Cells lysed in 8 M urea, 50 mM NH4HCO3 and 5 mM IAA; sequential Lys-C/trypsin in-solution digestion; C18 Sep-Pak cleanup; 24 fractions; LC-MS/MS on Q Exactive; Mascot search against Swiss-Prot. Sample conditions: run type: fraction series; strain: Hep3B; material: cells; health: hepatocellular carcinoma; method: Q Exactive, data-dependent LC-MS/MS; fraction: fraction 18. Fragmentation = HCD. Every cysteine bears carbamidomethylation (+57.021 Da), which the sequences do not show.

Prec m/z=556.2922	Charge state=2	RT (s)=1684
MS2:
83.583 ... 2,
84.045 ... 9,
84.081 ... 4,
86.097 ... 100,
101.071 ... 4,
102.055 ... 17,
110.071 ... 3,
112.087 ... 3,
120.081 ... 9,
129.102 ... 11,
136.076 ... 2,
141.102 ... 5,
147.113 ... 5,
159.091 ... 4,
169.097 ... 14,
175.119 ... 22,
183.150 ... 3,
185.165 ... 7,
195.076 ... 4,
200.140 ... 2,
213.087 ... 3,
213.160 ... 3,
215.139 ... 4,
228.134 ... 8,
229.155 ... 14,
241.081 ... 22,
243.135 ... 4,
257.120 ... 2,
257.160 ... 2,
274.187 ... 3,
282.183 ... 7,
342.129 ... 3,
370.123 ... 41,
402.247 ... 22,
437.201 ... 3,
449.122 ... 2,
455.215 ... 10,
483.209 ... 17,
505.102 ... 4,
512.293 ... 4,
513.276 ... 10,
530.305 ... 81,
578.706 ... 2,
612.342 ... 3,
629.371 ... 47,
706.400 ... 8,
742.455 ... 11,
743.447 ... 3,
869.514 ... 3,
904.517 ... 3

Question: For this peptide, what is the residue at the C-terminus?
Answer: Arginine [R].

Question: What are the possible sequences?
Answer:
#1 (-17.03)-QEELVQQVR, firm, 99%

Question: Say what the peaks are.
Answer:
175.119	y1 +R
274.187	y2 +V
402.247	y3 +Q
530.305	y4 +Q
629.371	y5 +V
742.455	y6 +L
241.081	b2 +(-17.03)-QE
370.123	b3 +E
483.209	b4 +L
257.160	y2-NH3
512.293	y4-H2O
513.276	y4-NH3
612.342	y5-NH3
84.045	a1
213.087	a2
342.129	a3
455.215	a4
185.165	LV-CO internal
200.140	VQ-CO internal
213.160	LV internal
215.139	EL-CO internal
228.134	VQ internal
243.135	EL internal
86.097	Imm-L/I
101.071	Imm-Q
102.055	Imm-E
112.087	Imm-R-NH3

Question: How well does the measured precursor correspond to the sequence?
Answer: Since the calculated m/z is 556.2907, the error works out to +2.6 ppm.

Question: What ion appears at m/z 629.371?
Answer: The m/z 629.371 peak is y5, meaning the last 5 residues (VQQVR), charge 1+.